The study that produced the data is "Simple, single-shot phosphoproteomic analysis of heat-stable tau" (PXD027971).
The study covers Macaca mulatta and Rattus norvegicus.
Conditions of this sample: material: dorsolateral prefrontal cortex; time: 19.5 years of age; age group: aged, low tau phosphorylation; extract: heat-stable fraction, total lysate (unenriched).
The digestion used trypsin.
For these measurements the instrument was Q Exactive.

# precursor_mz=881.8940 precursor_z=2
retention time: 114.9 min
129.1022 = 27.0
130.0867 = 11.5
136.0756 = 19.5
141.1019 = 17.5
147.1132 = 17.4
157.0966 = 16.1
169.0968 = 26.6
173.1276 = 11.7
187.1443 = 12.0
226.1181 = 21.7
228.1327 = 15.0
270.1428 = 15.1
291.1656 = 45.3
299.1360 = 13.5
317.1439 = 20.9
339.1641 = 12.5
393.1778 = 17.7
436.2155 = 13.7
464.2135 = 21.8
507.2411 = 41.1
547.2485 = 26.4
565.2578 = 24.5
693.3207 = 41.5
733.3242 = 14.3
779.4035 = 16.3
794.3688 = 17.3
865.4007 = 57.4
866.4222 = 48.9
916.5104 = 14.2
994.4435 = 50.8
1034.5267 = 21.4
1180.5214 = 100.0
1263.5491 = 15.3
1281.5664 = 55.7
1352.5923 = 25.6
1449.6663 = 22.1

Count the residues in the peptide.
Peptide length = 16 residues.

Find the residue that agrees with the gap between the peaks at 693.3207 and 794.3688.
The separation is 101.0481, consistent with threonine (T) at residue mass 101.0477.

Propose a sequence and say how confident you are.
EPSPATWEATWSEGSK, 90%

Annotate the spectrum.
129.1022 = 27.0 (y1-H2O)
130.0867 = 11.5 (y1-NH3)
136.0756 = 19.5 (unknown)
141.1019 = 17.5 (internal PA-CO)
147.1132 = 17.4 (y1)
157.0966 = 16.1 (unknown)
169.0968 = 26.6 (internal PA)
173.1276 = 11.7 (unknown)
187.1443 = 12.0 (unknown)
226.1181 = 21.7 (unknown)
228.1327 = 15.0 (unknown)
270.1428 = 15.1 (internal PAT)
291.1656 = 45.3 (y3)
299.1360 = 13.5 (unknown)
317.1439 = 20.9 (unknown)
339.1641 = 12.5 (unknown)
393.1778 = 17.7 (b4-H2O)
436.2155 = 13.7 (unknown)
464.2135 = 21.8 (b5-H2O)
507.2411 = 41.1 (y5)
547.2485 = 26.4 (unknown)
565.2578 = 24.5 (b6-H2O)
693.3207 = 41.5 (y6)
733.3242 = 14.3 (unknown)
779.4035 = 16.3 (unknown)
794.3688 = 17.3 (y7)
865.4007 = 57.4 (y8)
866.4222 = 48.9 (unknown)
916.5104 = 14.2 (unknown)
994.4435 = 50.8 (y9)
1034.5267 = 21.4 (unknown)
1180.5214 = 100.0 (y10)
1263.5491 = 15.3 (y11-H2O)
1281.5664 = 55.7 (y11)
1352.5923 = 25.6 (y12)
1449.6663 = 22.1 (y13)

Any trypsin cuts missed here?
None were missed.

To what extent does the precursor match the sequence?
From the calculated m/z, 881.8996, an error of -6.3 ppm follows.

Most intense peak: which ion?
The identity of the m/z 1180.5214 peak is y10: the last 10 residues (WEATWSEGSK), charge 1+.

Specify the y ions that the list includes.
y1, y3, y5, y6, y7, y8, y9, y10, y11, y12 and y13.